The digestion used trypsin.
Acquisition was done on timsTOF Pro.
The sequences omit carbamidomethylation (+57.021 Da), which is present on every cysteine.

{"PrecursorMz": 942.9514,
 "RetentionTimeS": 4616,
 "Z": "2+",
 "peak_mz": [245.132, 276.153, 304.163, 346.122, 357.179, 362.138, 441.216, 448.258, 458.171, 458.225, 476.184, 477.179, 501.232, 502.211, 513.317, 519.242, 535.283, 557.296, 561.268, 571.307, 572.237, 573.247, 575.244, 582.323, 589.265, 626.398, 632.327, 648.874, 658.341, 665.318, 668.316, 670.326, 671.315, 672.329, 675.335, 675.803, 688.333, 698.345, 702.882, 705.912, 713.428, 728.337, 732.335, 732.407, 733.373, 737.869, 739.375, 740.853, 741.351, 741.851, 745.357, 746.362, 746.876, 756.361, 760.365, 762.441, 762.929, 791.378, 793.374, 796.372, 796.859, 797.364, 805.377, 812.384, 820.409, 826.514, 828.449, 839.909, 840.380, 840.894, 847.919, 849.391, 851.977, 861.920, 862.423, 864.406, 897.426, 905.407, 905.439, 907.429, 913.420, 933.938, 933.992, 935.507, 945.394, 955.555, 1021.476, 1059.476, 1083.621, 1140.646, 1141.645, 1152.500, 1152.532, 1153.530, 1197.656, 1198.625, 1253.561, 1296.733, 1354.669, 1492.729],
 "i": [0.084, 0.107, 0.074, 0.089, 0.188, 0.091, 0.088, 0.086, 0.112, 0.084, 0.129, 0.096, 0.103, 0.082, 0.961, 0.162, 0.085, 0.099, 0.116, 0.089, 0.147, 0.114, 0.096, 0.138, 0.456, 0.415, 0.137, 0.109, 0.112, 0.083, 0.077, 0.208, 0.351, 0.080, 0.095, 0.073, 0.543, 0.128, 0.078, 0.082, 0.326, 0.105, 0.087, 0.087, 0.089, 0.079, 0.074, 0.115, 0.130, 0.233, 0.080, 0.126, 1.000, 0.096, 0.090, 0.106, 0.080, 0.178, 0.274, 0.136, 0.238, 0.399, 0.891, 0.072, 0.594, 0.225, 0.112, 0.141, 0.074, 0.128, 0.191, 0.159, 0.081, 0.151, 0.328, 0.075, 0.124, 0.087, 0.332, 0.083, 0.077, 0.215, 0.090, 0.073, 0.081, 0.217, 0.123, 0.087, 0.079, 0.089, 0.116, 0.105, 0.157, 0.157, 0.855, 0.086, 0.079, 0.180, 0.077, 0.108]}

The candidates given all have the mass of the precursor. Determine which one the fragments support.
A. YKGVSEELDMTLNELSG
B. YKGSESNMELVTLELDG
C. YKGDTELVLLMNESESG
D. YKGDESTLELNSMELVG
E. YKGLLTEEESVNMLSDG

Candidate A. Matched b and y ions stand at 15 for A, 4 for B, 3 for C, 2 for D and 2 for E.

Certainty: 99%
Fragment assignments: 805.377 b14 2+; 797.364 b14-NH3 2+ 13C; 905.439 b16 2+; 793.374 b7; 796.859 b14-NH3 2+; 933.938 parent-H2O 2+; 357.179 internal LNE; 519.242 y5; 1153.530 b10 13C; 1152.532 b10; 861.920 b15 2+; 632.327 y6; 796.372 b14-H2O 2+; 741.351 b13 2+ 13C; 1021.476 b9; 740.853 b13 2+; 276.153 y3; 501.232 y5-H2O; 346.122 internal SEE; 733.373 y7; 732.335 b13-NH3 2+; 448.258 b4; 535.283 b5; 458.225 internal TLNE; 502.211 y5-NH3; 1253.561 b11; 864.406 y8